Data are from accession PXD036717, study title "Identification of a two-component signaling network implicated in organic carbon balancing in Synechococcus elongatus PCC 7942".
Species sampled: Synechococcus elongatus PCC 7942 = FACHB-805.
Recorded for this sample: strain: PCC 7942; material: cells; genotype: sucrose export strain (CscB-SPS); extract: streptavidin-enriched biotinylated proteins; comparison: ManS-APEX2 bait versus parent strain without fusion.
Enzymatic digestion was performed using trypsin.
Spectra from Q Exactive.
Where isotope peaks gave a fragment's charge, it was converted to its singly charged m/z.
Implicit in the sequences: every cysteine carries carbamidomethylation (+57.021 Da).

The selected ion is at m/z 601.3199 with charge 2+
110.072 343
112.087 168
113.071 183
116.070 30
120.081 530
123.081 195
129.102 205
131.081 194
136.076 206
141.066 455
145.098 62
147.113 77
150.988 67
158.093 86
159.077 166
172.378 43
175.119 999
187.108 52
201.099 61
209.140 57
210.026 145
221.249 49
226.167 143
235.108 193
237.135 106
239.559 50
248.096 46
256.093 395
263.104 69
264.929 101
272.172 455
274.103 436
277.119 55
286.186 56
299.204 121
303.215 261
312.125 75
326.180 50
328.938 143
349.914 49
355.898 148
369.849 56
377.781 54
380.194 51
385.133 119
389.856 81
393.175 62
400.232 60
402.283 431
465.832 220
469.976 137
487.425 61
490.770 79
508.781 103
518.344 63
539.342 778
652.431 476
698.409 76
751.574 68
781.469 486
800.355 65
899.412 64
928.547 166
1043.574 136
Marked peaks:
| m/z | ion |
|---|---|
| 175.119 | y1 |
| 539.342 | y4 |
| 120.081 | imm F |
| 781.469 | y6 |
| 652.431 | y5 |
| 141.066 | b2-H2O |
| 274.103 | b3 |
| 402.283 | y3 |
| 256.093 | b3-H2O |
| 110.072 | imm H |
| 303.215 | y2 |
| 131.081 | a2 |
| 235.108 | DF-CO internal |
| 112.087 | imm R-NH3 |
| 159.077 | b2 |
| 928.547 | y7 |
| 1043.574 | y8 |
| 237.135 | HV internal |
| 158.093 | y1-NH3 |
| 263.104 | DF internal |
| 800.355 | b7 |
| 899.412 | b8 |
| 209.140 | HV-CO internal |
| 286.186 | y2-NH3 |
| 277.119 | FE internal |
| 380.194 | ELH internal |
Ranked matches:
1. GTDFELHVKR - confident, 99%
Modified residues: none; Chemical formula: C53H84N16O16; Theoretical neutral mass: 1200.6251 Da; Bonds covered: 8 of 9; Species: Synechococcus elongatus; Residues the ladder does not order: G1-T2